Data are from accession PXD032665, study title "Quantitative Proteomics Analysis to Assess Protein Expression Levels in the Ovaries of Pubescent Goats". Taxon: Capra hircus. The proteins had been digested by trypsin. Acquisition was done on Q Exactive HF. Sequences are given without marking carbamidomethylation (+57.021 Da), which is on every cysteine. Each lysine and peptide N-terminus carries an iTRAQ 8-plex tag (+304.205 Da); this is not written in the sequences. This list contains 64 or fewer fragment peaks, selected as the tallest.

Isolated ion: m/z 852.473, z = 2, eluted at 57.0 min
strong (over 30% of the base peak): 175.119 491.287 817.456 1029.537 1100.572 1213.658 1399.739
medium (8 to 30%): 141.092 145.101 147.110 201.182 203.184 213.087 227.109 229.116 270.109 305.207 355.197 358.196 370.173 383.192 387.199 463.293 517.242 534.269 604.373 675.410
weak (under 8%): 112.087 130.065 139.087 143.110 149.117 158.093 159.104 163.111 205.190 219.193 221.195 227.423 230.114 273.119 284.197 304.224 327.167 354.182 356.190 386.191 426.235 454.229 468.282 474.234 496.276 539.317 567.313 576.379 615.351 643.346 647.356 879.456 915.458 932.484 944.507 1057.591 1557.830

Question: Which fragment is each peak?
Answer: 175.12 (y1) | 387.20 (y3) | 534.27 (y4) | 647.36 (y5) | 817.46 (y7) | 932.48 (y8) | 1029.54 (y9) | 1100.57 (y10) | 1213.66 (y11) | 491.29 (b1) | 604.37 (b2) | 675.41 (b3) | 944.51 (b6) | 1057.59 (b7) | 158.09 (y1-NH3) | 273.12 (y2-NH3) | 370.17 (y3-NH3) | 517.24 (y4-NH3) | 915.46 (y8-NH3) | 463.29 (a1) | 576.38 (a2) | 213.09 (int PD) | 270.11 (int PDG) | 284.20 (int GLI) | 383.19 (int PDGL) | 496.28 (int PDGLI) | 643.35 (int PDGLIF) | 112.09 (imm. R-NH3)

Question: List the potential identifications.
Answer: WLAPDGLIFPDR (99%)

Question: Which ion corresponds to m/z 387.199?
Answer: m/z 387.199 is y3: the last 3 residues (PDR), charge 1+.

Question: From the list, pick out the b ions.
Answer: b1, b2, b3, b6 and b7.

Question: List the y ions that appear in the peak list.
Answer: y1, y3, y4, y5, y7, y8, y9, y10 and y11.

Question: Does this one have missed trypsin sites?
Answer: No.